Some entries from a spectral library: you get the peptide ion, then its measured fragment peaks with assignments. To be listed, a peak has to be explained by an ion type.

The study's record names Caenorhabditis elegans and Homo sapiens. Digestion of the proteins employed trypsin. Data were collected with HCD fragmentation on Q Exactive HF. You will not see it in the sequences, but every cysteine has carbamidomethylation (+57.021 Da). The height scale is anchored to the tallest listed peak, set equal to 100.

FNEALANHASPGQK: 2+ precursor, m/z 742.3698
<pre>
* 110.0720=41 imm. H
* 120.0812=100 imm. F
* 129.1028=61 y1-18
* 130.0865=25 y1-17
* 147.1131=72 y1
* 155.0807=12 PG internal
* 159.0769=14 AS internal
* 183.0775=12 EA-18 internal
* 201.0868=17 EA internal
* 226.0834=10 NE-18 internal
* 244.0942=24 NE internal
* 245.0934=27 b2-17
* 256.1312=16 ASP internal
* 257.1619=17 y2-18
* 258.1457=17 y2-17
* 262.1187=86 b2
* 283.1415=26 PGQ internal
* 315.1299=22 NEA internal
* 315.1669=12 y3-17
* 332.1928=23 y3
* 374.1359=13 b3-17
* 391.1615=41 b3
* 410.1780=11 NHAS internal
* 429.2457=82 y4
* 445.1756=19 b4-17
* 462.1971=17 b4
* 516.2780=35 y5
* 547.2863=12 y11(2+)
* 587.3159=25 y6
* 724.3719=46 y7
* 909.4500=40 y9
* 1022.5289=29 y10
* 1055.4924=13 b10
* 1093.5842=14 y11
</pre>
Confidence: high, 99%